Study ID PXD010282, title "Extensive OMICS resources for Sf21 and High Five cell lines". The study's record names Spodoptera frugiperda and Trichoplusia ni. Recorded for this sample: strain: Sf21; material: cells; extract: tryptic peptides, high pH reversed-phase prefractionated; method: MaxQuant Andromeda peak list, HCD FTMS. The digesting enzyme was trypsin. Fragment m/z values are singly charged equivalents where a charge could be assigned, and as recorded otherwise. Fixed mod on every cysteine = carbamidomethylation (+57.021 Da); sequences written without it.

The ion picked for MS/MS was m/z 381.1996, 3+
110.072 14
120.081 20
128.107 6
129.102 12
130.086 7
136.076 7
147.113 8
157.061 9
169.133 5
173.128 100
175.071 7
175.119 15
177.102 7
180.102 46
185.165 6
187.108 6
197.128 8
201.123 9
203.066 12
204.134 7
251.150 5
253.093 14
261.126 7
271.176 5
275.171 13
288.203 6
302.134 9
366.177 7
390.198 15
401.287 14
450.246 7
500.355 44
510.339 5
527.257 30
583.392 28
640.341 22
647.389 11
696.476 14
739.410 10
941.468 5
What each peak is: y1 +K 147.113 | y2 +G 204.134 | y3 +A 275.171 | y4 +D 390.198 | y5 +H 527.257 | y6 +L 640.341 | y7 +V 739.410 | y9 +SD 941.468 | b2 +SL 201.123 | y1-H2O 129.102 | y1-NH3 130.086 | y2-NH3 187.108 | a2 173.128 | SD-CO internal 175.071 | SD internal 203.066 | LH internal 251.150 | HD internal 253.093 | SDV internal 302.134 | LHD internal 366.177 | H immonium 110.072
Best hit: SLSDVLHDAGK
ID confidence: 0.99
Modified residues: none
Mass error: -0.5 ppm
Explained intensity: 54%